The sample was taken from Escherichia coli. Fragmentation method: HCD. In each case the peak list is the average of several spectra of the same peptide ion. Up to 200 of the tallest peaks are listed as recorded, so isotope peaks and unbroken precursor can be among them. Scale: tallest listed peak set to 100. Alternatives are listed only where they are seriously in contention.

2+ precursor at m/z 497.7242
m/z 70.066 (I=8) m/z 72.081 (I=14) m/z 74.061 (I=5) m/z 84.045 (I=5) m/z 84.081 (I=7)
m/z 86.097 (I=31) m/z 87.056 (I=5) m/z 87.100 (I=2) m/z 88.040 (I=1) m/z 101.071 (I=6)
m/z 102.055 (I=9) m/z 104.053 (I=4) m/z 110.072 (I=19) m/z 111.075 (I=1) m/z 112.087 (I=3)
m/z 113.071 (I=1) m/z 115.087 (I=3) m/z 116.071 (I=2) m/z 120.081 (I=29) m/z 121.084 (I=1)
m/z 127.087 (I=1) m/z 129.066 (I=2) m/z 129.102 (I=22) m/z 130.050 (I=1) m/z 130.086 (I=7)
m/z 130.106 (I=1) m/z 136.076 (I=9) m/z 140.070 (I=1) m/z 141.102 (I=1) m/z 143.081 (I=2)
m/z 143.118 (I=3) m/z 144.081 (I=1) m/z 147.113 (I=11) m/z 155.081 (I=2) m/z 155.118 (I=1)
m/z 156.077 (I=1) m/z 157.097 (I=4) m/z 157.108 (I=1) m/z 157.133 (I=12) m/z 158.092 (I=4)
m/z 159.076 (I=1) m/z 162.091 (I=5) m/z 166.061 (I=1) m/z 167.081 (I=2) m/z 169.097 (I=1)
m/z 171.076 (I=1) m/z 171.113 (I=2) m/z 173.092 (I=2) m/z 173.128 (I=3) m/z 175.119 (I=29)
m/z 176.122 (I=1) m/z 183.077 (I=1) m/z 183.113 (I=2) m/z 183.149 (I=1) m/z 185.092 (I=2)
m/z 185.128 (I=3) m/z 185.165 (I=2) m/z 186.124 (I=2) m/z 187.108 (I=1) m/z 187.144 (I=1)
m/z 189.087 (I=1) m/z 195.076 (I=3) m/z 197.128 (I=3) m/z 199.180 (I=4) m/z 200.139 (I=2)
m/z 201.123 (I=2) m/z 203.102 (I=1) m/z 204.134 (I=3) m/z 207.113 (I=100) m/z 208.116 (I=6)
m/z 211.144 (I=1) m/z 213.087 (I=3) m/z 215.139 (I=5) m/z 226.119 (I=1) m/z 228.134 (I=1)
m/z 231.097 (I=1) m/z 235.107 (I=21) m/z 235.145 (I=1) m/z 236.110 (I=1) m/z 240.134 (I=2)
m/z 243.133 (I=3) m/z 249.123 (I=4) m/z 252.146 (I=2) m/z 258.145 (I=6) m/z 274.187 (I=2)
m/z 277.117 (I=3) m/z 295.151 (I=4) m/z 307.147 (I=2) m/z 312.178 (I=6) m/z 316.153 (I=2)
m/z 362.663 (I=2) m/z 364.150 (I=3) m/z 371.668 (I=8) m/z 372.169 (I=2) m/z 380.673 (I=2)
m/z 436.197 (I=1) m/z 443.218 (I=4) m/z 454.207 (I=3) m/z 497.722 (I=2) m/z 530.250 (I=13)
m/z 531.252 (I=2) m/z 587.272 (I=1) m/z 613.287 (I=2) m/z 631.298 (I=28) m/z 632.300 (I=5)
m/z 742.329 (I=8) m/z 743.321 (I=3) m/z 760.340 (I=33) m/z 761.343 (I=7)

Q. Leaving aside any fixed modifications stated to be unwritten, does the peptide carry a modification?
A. No reportable modification.

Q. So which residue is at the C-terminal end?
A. R, that is, arginine.

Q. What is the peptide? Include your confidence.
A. SFETSMHR (high)

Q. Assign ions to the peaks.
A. y1 at 175.119, y2 at 312.178, y3 at 443.218, y4 at 530.250, y5 at 631.298, y5(2+) at 316.153, y6 at 760.340, y6(2+) at 380.673, y7(2+) at 454.207, b2 at 235.107, b3 at 364.150, y1-H2O at 157.108, y1-NH3 at 158.092, y2-NH3 at 295.151, y5-H2O at 613.287, y5-H2O(2+) at 307.147, y6-H2O at 742.329, y6-H2O(2+) at 371.668, a2 at 207.113, precursor(2+) at 497.722, int(TS-H2O) at 171.076, int(TS) at 189.087, int(ET-CO) at 203.102, int(ET-H2O) at 213.087, int(ET) at 231.097, int(FE-CO) at 249.123, int(FE) at 277.117, immonium T at 74.061, immonium E-H2O at 84.045, immonium E at 102.055, immonium M at 104.053, immonium H at 110.072, immonium R-NH3 at 112.087, immonium F at 120.081, immonium H iso1 at 111.075, immonium F iso1 at 121.084, y1 iso1 at 176.122, a2 iso1 at 208.116, b2 iso1 at 236.110, y6-H2O(2+) iso1 at 372.169, y4 iso1 at 531.252, y5 iso1 at 632.300, y6-H2O iso1 at 743.321, y6 iso1 at 761.343

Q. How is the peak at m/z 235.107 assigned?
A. The identity of the m/z 235.107 peak is b2: the first 2 residues (SF), charge 1+.

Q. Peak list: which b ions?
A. b2 and b3.

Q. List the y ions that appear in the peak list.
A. y1, y2, y3, y4, y5, y6 and y7.